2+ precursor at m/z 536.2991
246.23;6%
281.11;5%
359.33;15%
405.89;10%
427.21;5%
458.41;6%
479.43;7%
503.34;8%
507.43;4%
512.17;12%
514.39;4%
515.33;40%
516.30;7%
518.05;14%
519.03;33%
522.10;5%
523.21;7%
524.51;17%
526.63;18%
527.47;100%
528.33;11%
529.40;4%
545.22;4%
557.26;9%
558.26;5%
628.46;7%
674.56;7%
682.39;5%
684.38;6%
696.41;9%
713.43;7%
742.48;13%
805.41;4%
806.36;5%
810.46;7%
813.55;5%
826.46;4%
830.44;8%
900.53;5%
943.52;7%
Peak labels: 246.23 -> y(2) | 359.33 -> y(3) | 458.41 -> y(4) | 515.33 -> y(5) | 628.46 -> y(6) | 742.48 -> y(7) | 813.55 -> y(8) | 900.53 -> y(9) | 557.26 -> b(6) | 713.43 -> b(8) | 826.46 -> b(9) | 427.21 -> b(5)-NH3 | 696.41 -> b(8)-NH3 | 527.47 -> parent-H2O++ | 516.30 -> y(5) 13C
ID: GNSANIGVIAR, very strong
Mods: none; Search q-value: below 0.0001; Precursor neutral mass: 1070.584 Da; Residues whose order the peaks leave open: G1-N2, A10-R11

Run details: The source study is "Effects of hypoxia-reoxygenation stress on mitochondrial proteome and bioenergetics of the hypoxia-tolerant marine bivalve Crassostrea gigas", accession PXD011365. Sample species: Magallana gigas. Sample details: material: gill mitochondria; extract: phosphoprotein-enriched mitochondrial proteins. Proteins were proteolysed with trypsin. Fragments were measured at unit resolution, so match them within 0.5 m/z.